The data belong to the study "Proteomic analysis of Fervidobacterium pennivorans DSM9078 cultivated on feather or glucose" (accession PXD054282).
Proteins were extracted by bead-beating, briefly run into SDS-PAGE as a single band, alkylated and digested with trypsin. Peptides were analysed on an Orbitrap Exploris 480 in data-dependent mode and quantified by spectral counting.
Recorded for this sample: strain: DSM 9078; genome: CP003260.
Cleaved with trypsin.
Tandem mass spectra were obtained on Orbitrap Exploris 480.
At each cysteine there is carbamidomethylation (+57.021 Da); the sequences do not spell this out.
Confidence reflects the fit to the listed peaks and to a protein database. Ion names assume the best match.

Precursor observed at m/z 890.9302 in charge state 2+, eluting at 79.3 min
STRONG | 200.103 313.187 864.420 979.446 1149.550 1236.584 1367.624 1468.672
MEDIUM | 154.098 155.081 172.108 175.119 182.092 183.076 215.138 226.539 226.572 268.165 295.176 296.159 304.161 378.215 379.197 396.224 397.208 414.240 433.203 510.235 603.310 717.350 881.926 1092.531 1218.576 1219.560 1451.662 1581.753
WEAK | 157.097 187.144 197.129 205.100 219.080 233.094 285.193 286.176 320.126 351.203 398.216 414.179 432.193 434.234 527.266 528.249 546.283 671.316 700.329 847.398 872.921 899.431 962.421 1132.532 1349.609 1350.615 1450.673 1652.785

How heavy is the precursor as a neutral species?
It comes to 1779.846 Da, via (m/z − 1.00728) × 2.

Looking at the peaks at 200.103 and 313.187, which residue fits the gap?
The observed gap, 113.084, agrees with the residue mass of leucine or isoleucine (L/I), 113.084.

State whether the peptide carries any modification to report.
No, none to report.

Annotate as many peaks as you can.
y1 +R	175.119
y2 +E	304.161
y3 +E	433.203
y4 +I	546.283
y5 +G	603.310
y6 +N	717.350
y7 +F	864.420
y8 +D	979.446
y9 +L	1092.531
y10 +G	1149.550
y11 +S	1236.584
y12 +M	1367.624
y13 +T	1468.672
y14 +I	1581.753
y15 +A	1652.785
b2 +QA	200.103
b3 +I	313.187
y6-NH3	700.329
y7-NH3	847.398
y8-NH3	962.421
y10-NH3	1132.532
y11-H2O	1218.576
y11-NH3	1219.560
y12-H2O	1349.609
y13-H2O	1450.673
b2-H2O	182.092
b2-NH3	183.076
b3-H2O	295.176
b3-NH3	296.159
b4-H2O	396.224
b4-NH3	397.208
b5-H2O	527.266
b5-NH3	528.249
b7-H2O	671.316
b9-H2O	899.431
a2	172.108
a3	285.193
precursor-H2O++	881.926
internal-IT-CO	187.144
internal-IT-H2O	197.129
internal-TM-CO	205.100
internal-IT	215.138
internal-MS	219.080
internal-TM	233.094
internal-AIT-H2O	268.165
internal-AIT	286.176
internal-TMS	320.126
y12-H2O M+1	1350.615

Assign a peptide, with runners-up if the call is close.
QAITMSGLDFNGIEER (99%)